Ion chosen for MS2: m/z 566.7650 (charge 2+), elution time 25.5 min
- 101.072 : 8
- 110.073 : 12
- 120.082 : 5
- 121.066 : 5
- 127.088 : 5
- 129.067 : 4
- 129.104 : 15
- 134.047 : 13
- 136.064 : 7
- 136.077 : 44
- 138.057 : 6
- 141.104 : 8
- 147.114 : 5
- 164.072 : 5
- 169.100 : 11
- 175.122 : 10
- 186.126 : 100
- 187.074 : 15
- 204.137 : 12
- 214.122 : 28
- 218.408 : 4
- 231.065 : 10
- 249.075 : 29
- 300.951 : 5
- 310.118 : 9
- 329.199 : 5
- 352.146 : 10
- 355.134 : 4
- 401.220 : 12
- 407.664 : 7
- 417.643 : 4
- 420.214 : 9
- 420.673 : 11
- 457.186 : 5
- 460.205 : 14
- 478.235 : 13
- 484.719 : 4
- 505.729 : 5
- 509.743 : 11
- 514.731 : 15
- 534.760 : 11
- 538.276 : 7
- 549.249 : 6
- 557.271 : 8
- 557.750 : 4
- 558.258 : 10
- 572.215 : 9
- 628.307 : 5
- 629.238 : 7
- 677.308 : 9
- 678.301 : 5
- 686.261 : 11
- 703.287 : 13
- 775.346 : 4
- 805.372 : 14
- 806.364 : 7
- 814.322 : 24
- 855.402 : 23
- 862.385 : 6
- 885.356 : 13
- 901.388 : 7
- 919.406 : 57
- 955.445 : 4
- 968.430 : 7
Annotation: y_1 +K = 147.114, y_2 +G = 204.137, y_4 +SE = 420.214, y_5 +H = 557.271, y_6 +A = 628.307, y_7 +M[Oxidation] = 775.346, y_8 +S = 862.385, y_9 +G = 919.406, y_9^2 = 460.205, y_10^2 +V = 509.743, b_2 +NV = 214.122, y_1-H2O = 129.104, y_9-CH4SO = 855.402, y_9-H2O = 901.388, a_2 = 186.126, parent-CH4SO^2 = 534.760, parent-H2O^2 = 557.750, parent-NH3^2 = 558.258, immonium H = 110.073
Peptide call: NVGSM[Oxidation]AHSEGK
Confidence in the match: 99%
Mods: oxidation on M5 | Formula: C44H73N15O18S | Precursor mass error: +15.5 ppm | Explained intensity: 44% | Bond coverage: 9 of 10 | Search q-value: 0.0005 | Peptide ends: one end was not made by the enzyme | Order not fixed by the main ion series: S8-E9

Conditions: Sample details: material: bacterial cells; medium: meat simulation medium; time: exponential growth phase. Proteolytic enzyme: trypsin. The peptide ions were fragmented by HCD; the mass spectrometer was Q Exactive HF-X.